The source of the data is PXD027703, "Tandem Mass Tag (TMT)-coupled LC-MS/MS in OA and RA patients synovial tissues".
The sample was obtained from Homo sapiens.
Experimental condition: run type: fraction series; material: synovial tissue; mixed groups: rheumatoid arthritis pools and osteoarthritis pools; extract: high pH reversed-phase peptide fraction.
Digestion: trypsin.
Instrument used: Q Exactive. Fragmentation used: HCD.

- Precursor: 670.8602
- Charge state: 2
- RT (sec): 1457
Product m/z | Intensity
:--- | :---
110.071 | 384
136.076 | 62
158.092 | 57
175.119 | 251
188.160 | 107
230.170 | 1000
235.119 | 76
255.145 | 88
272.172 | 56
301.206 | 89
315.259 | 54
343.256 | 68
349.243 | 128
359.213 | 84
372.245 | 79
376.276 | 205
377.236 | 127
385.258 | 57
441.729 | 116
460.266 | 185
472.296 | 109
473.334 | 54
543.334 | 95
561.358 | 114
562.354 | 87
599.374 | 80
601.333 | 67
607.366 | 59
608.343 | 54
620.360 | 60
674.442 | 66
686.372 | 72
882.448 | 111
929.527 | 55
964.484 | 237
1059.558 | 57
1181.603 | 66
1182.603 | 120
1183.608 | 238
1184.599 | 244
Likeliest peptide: (+229.16)-FPHESELPR
Confidence in the match: very high, 99%
Molecular formula: C58[13C]4H94N15[15N]O17
Backbone bonds with an ion: 5 of 8
Protein: Adipocyte enhancer-binding protein 1 (AEBP1, Q8IUX7)
Protein positions: 880-888
Assigned peaks: immonium H = 110.071; y1-NH3 = 158.092; y1 = 175.119; intact tag = 230.170; y2-NH3 = 255.145; y2 = 272.172; a1 = 349.243; b1 = 377.236; y3 = 385.258; y5 = 601.333; y8 = 964.484